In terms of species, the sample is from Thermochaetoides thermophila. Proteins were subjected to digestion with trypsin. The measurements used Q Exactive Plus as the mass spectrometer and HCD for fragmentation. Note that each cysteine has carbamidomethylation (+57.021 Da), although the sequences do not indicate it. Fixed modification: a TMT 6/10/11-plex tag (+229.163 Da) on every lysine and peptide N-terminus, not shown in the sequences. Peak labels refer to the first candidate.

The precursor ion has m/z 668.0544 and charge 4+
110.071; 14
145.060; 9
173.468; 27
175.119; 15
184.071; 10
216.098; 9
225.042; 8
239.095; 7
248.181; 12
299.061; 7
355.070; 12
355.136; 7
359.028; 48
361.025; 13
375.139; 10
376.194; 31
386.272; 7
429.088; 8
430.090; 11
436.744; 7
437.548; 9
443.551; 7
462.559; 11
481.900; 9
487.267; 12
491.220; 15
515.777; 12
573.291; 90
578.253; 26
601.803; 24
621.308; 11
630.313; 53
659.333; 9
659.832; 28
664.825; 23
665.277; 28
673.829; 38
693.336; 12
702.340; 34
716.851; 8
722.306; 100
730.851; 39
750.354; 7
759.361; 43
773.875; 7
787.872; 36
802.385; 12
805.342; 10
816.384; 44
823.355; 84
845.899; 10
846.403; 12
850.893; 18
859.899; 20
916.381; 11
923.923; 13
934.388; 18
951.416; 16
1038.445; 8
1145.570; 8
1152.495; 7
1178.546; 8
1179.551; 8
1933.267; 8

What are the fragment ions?
  722.31 y7
  573.29 b10^2+
  823.36 y8
  630.31 b12^2+
  816.38 b18^2+
  759.36 b16^2+
  730.85 b15^2+
  673.83 b13^2+
  787.87 b17^2+
  702.34 b14^2+
  376.19 y3
  578.25 y5
  601.80 b11^2+
  664.83 b13-H2O^2+
  859.90 b19^2+
  850.89 b19-H2O^2+
  934.39 y9-NH3
  951.42 y9
  175.12 y1
  491.22 y4
  923.92 b20^2+
  515.78 b9^2+
  693.34 b14-H2O^2+
  487.27 b8^2+
  621.31 b12-H2O^2+
  805.34 y8-H2O
  216.10 int SQ
  145.06 int GS
  1145.57 b10
  1038.45 y10
  436.74 b7^2+
  750.35 b16-H2O^2+
  386.27 b1
  1152.50 y12

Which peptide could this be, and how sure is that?
1) RPSSSAGTGN[+0.9840]GGSGGGGGSQTGSSDSNR, high, 99%

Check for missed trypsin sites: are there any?
No site was missed.

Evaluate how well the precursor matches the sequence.
Theoretical m/z = 668.0541, thus error = +0.5 ppm.

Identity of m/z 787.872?
The ion b17^2+ gives the peak at m/z 787.872; it corresponds to the first 17 residues (RPSSSAGTGNGGSGGGG), charge 2+.

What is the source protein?
Peptidase A1 domain-containing protein (CTHT_0021410, G0S3I8, Chaetomium thermophilum), residues 476 to 503.